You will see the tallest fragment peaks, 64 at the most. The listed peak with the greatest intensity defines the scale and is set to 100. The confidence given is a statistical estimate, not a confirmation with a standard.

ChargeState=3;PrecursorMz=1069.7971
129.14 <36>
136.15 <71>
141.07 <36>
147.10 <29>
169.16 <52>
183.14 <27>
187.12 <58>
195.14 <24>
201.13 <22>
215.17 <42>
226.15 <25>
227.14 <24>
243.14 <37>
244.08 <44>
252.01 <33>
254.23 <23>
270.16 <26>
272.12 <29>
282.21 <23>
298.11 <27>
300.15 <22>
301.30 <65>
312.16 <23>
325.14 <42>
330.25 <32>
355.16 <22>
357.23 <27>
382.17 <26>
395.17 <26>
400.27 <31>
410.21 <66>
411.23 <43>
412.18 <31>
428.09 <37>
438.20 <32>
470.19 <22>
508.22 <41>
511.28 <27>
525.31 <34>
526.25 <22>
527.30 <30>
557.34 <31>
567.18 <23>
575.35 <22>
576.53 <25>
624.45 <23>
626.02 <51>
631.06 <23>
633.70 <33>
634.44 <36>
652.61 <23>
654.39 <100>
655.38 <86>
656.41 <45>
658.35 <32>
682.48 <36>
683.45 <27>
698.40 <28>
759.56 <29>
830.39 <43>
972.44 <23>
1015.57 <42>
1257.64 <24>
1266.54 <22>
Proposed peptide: AS(+79.97)LKEDST(+79.97)QEDVTSMPALENAATEEVGPK [tentative] / AS(+79.97)LKEDS(+79.97)TQEDVTSMPALENAATEEVGPK [doubtful] / ASLKEDS(+79.97)T(+79.97)QEDVTSMPALENAATEEVGPK [doubtful]
The peaks do not settle the modification site.
Protein's organism: Mus musculus | Neutral mass: 3206.369 Da
Fragment annotation, assuming the first:
y3 301.30
y2 244.08
y8 830.39
y10 1015.57
y10++ 508.22
y1-H2O 129.14
b2-H3PO4 141.07
b11-H3PO4++ 633.70
y6 658.35
y4 400.27
y7 759.56
y1 147.10
b7-H3PO4++ 357.23
b5-H3PO4 or y5-H2O 511.28
b4-H3PO4 or y4-H2O 382.17
y2-H2O 226.15
b10-H3PO4++ 576.53
y12 1257.64
b3-H3PO4 254.23
b11-H3PO4 or b23-H2O++ 1266.54

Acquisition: organism=Mus musculus. Instrument: Orbitrap Fusion Lumos. Fragment tolerance: 0.5 m/z.